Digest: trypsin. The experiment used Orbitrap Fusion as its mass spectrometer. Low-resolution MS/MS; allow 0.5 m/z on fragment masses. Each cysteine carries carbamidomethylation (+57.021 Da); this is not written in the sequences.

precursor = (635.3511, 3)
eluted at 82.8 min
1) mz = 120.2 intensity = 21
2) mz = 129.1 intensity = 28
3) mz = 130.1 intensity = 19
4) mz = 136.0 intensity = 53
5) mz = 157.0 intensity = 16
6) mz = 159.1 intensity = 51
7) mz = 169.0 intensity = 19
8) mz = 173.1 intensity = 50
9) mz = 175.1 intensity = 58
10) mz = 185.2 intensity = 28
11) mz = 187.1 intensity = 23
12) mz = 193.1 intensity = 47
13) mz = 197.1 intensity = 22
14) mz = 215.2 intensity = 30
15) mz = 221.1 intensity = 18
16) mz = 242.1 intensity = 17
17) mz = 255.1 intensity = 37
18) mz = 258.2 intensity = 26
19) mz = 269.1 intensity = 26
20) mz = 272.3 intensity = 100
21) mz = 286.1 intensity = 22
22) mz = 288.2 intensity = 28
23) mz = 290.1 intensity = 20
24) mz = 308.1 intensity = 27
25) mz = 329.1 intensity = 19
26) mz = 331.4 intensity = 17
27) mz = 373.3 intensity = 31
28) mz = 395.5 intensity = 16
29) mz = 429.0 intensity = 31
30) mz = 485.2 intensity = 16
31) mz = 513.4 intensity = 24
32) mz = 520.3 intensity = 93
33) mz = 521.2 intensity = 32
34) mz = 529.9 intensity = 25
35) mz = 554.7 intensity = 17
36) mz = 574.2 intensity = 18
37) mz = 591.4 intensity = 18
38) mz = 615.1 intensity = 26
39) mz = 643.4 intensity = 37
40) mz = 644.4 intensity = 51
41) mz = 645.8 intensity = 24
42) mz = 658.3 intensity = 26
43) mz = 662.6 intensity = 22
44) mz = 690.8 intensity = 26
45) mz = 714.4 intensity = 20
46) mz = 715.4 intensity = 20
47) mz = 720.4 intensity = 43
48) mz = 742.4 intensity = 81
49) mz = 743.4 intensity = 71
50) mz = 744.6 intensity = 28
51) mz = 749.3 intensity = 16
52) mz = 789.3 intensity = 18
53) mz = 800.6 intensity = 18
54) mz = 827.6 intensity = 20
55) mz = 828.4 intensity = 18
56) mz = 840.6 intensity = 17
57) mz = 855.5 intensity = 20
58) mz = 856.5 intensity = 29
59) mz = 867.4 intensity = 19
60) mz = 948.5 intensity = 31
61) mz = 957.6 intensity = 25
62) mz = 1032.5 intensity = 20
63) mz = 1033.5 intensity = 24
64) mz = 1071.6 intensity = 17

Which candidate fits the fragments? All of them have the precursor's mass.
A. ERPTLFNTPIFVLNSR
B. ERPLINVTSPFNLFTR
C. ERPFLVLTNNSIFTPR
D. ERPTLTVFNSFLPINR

Answer C: ERPFLVLTNNSIFTPR. The b and y ion matches total 3 for A, 5 for B, 12 for C and 4 for D.

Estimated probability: 99%
Matched peaks: 120.2 = imm(F), 175.1 = y1, 187.1 = y3²⁺, 255.1 = y2-NH3, 258.2 = a2, 269.1 = b2-NH3, 272.3 = y2, 286.1 = b2, 373.3 = y3, 520.3 = y4, 521.2 = y4+i, 643.4 = b5, 714.4 = a6, 720.4 = y6, 742.4 = b6, 827.6 = a7, 855.5 = b7, 856.5 = b15-H2O²⁺, 948.5 = y8, 1032.5 = y9-NH3